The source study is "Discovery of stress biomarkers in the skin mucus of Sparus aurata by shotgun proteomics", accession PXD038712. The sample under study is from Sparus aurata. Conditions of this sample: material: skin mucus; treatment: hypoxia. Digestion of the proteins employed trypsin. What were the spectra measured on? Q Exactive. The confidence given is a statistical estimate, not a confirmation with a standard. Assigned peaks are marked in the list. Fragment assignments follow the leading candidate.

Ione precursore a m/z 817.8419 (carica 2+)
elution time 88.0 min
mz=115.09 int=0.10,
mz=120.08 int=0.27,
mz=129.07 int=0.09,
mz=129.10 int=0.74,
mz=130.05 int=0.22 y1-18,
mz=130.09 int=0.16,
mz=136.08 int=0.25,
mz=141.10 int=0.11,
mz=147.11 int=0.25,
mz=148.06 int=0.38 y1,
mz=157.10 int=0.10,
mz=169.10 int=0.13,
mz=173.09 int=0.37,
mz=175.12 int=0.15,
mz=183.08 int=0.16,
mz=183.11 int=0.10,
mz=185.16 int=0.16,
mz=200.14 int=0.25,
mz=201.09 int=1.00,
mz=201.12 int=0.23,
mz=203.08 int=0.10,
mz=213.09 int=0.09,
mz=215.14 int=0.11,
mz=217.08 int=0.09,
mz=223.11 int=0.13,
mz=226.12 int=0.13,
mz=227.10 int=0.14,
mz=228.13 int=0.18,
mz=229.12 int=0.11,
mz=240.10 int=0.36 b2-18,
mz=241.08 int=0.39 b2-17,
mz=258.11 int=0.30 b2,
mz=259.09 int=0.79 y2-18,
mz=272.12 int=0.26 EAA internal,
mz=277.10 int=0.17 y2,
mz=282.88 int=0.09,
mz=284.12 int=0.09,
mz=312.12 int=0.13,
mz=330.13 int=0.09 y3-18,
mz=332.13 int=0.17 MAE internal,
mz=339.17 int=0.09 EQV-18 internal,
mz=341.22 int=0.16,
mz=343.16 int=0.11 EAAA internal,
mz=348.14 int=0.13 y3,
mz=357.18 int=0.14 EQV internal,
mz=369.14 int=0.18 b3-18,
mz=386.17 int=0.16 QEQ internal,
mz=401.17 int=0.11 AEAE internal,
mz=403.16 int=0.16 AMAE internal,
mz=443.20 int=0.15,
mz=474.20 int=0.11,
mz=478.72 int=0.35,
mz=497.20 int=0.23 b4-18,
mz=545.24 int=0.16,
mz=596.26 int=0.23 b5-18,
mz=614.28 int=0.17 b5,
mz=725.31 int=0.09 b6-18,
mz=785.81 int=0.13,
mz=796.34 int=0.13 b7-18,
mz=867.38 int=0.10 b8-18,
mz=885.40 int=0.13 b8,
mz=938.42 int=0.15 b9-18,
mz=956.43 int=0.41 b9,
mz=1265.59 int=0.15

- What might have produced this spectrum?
  1) EQEQVEAAAMAEAEE (90%)